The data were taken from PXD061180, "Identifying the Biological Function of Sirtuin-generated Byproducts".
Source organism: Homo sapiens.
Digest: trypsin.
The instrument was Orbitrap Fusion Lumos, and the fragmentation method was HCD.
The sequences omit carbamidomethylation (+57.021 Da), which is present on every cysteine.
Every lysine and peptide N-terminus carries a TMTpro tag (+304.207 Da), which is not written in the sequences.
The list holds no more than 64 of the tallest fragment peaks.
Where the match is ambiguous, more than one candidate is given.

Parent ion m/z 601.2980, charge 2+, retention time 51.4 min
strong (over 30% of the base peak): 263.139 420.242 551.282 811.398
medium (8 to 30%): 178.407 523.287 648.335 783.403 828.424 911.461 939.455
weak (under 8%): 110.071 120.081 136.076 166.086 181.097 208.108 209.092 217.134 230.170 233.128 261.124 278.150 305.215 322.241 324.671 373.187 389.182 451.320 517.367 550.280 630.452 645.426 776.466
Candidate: DMPYQPF
How sure: 99%
Monoisotopic mass: 1200.5810 Da
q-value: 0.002
Protein: Eukaryotic translation initiation factor 3 subunit D (EIF3D, O15371)
Position in protein: 27-33
Species: Homo sapiens
Measured neutral mass: 1200.581 Da
Fragment annotation:
- 120.081: immonium F
- 136.076: immonium Y
- 166.086: y1+
- 233.128: int(PY-CO)
- 261.124: int(PY)
- 263.139: y2+
- 305.215: cleaved tag
- 373.187: y3-H2O+
- 389.182: int(PYQ)
- 420.242: b1+
- 523.287: a2+
- 551.282: b2+
- 648.335: b3+
- 783.403: a4+
- 811.398: b4+
- 911.461: a5+
- 939.455: b5+